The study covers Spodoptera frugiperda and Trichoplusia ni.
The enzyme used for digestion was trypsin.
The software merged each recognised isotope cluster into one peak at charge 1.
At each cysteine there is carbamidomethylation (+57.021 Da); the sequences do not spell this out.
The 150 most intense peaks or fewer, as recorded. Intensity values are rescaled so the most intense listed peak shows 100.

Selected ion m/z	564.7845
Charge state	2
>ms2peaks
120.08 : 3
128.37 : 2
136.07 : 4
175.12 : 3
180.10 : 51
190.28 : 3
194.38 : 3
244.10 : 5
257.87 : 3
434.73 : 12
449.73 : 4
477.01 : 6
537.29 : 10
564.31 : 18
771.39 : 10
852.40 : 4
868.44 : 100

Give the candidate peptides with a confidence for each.
- LM(ox)PSFPQHR, very strong

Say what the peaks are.
120.08 imm(F), 175.12 y1, 434.73 y7^2, 537.29 y4, 771.39 y6, 868.44 y7

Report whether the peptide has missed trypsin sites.
None were missed.

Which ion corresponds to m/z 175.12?
mz=175.12; ion=y1; description=the last residue (R), charge 1+